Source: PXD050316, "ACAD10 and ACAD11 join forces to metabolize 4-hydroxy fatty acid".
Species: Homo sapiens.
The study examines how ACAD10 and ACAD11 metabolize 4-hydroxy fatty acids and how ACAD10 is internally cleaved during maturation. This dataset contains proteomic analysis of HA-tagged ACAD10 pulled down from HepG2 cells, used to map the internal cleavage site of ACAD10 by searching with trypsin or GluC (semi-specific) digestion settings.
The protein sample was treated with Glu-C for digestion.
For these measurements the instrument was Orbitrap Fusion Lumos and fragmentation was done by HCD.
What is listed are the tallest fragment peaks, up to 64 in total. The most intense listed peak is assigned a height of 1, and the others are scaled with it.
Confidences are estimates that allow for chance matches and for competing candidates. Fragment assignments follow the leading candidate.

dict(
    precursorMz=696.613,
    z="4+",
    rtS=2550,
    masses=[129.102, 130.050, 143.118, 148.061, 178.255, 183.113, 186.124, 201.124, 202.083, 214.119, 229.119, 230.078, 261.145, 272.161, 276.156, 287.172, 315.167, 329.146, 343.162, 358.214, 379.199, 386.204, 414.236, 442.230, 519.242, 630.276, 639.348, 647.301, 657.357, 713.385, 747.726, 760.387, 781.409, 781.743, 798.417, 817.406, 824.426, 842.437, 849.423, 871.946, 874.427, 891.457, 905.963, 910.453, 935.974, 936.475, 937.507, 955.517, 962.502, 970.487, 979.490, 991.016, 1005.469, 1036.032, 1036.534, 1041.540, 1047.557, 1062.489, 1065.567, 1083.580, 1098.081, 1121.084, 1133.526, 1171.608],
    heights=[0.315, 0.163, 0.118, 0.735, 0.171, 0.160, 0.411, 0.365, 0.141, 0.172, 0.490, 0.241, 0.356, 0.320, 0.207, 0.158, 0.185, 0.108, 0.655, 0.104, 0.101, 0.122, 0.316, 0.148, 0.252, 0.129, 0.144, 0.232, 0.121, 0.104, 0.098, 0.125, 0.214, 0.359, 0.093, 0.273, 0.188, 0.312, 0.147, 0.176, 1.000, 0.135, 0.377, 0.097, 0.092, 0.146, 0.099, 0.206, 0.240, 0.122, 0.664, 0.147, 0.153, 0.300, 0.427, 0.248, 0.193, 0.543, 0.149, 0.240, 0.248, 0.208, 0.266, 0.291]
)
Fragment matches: 148.061 -> y1 +E; 261.145 -> y2 +L; 910.453 -> y8; 871.946 -> y16^2; 935.974 -> y17^2 +Q; 979.490 -> y18^2 +S; 1036.032 -> y19^2 +L; 1121.084 -> y21^2 +GL; 747.726 -> y21^3; 1171.608 -> y22^2 +T; 781.409 -> y22^3; 229.119 -> b2 +LD; 343.162 -> b3 +N; 442.230 -> b4 +V; 713.385 -> b7 +TGL; 937.507 -> b18^2; 130.050 -> y1-H2O; 970.487 -> y18-H2O^2; 1083.580 -> y20-H2O^2; 201.124 -> a2; 315.167 -> a3; 414.236 -> a4; 272.161 -> int. TGL; 329.146 -> int. DNV; 781.743 -> y22^3 M+1; 936.475 -> y17^2 M+1; 1036.534 -> y19^2 M+1
Matches:
#1 LDNVTGLLSQSDSKSSKLTKDFSALE: 0.90
Molecular formula: C119H199N31O45
Monoisotopic mass: 2782.4236 Da
Intensity explained: 47%
Bond coverage: 11 of 25
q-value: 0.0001
Protein's organism: Homo sapiens
Measured neutral mass: 2782.423 Da
Residues whose order the peaks leave open: L1-D2, G6-L7, S11-L18, T19-A24